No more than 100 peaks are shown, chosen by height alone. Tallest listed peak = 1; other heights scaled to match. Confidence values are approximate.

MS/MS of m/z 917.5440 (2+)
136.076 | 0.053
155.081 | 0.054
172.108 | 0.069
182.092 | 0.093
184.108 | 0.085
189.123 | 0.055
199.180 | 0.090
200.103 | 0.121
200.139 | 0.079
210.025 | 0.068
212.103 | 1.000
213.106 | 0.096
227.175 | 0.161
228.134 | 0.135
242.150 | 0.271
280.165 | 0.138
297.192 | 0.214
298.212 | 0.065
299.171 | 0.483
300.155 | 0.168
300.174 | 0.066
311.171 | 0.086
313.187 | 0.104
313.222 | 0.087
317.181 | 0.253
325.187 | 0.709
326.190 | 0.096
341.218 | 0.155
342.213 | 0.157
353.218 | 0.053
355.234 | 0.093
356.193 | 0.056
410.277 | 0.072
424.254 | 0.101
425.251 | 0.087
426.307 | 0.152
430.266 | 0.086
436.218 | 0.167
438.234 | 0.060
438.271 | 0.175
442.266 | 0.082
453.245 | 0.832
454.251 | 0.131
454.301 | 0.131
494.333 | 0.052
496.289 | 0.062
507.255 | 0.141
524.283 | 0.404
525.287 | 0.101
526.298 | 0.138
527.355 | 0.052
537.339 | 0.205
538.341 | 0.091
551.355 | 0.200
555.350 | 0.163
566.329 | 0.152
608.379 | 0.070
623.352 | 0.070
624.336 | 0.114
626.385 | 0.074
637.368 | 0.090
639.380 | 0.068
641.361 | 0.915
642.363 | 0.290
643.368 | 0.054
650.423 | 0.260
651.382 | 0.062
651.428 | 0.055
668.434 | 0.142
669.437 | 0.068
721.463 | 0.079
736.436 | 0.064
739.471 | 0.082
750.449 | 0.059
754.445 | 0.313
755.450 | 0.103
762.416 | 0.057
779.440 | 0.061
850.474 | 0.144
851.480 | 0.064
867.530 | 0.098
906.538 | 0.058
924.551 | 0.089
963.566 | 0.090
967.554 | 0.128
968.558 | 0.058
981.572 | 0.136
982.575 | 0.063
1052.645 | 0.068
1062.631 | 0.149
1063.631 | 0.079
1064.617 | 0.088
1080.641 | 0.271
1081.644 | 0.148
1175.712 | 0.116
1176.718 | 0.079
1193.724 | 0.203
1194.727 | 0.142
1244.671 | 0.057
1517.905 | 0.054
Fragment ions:
189.123 → y2
317.181 → y3
430.266 → y4
641.361 → y6
754.445 → y7
967.554 → y10
227.175 → b2
298.212 → b3
355.234 → b4
454.301 → b5
555.350 → b6
668.434 → b7
739.471 → b8
867.530 → b9
924.551 → b10
981.572 → b11
1080.641 → b12
1193.724 → b13
1517.905 → b16
299.171 → y3-18
300.155 → y3-17
624.336 → y6-17
537.339 → b6-18
650.423 → b7-18
721.463 → b8-18
906.538 → b10-18
963.566 → b11-18
1062.631 → b12-18
1175.712 → b13-18
199.180 → a2
426.307 → a5
527.355 → a6
1052.645 → a12
228.134 → internal AGV
242.150 → internal LAG
313.187 → internal IAQ
325.187 → internal LPN
341.218 → internal LAGV
356.193 → internal NIQ
424.254 → internal VLPN
438.271 → internal LPNI
453.245 → internal PNIQ
524.283 → internal PNIQA
300.174 → y3-18 iso1
326.190 → internal LPN iso1
454.251 → internal PNIQ iso1
525.287 → internal PNIQA iso1
538.341 → b6-18 iso1
642.363 → y6 iso1
643.368 → y6 iso2
651.428 → b7-18 iso1
669.437 → b7 iso1
755.450 → y7 iso1
968.558 → y10 iso1
982.575 → b11 iso1
1063.631 → b12-18 iso1
1081.644 → b12 iso1
1176.718 → b13-18 iso1
1194.727 → b13 iso1
Rank 1: LLAGVTIAQGGVLPNIQAV
ID confidence: high
PTMs: none
Molecular formula: C83H144N22O24
Calculated mass: 1833.0724 Da
Error: +0.6 ppm
Bonds covered: 15 of 18
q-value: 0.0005
Measured neutral mass: 1833.073 Da
Cleavage: one end was not made by the enzyme

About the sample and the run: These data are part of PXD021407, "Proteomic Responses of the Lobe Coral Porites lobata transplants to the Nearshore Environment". The sample was obtained from Porites lobata. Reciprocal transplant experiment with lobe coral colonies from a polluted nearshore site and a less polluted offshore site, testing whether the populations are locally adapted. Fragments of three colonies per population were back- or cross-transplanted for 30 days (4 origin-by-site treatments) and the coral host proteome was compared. Sample conditions: material: coral fragment; extract: host S9 post-mitochondrial protein fraction, tryptic digest. Digestion protease: trypsin. Recorded with HCD fragmentation (instrument: Q Exactive).